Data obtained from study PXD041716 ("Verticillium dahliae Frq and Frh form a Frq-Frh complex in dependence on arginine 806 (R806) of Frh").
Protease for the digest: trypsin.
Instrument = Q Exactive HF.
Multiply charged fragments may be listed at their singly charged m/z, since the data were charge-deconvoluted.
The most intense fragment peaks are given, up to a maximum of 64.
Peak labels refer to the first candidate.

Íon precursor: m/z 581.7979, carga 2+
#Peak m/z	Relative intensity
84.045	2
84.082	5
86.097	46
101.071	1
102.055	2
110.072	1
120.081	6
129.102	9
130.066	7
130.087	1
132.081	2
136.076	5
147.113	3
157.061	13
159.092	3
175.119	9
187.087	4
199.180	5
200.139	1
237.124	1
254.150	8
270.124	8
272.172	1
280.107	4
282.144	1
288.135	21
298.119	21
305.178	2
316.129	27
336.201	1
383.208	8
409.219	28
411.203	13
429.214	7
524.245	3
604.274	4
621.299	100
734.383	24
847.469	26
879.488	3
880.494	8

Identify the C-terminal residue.
It is arginine (R).

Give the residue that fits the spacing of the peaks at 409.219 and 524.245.
A gap of 115.026 fits aspartate (D), residue mass 115.027.

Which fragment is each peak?
175.119 is y1, 409.219 is y3, 524.245 is y4, 621.299 is y5, 734.383 is y6, 847.469 is y7, 316.129 is b2, 429.214 is b3, 604.274 is y5-NH3, 298.119 is b2-H2O, 411.203 is b3-H2O, 102.055 is a1, 288.135 is a2, 84.045 is imm E-H2O, 86.097 is imm L/I, 120.081 is imm F, 159.092 is imm W

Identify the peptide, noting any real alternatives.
{"EWIIPDSFR": "99%"}

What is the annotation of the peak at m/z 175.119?
m/z 175.119, ion y1, the last residue (R), charge 1+.

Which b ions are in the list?
b2 and b3.

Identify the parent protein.
Alpha-mannosidase (BJF96_g2169, A0AA45APC9), residues 211 to 219 (other genes whose proteins hold it: 1).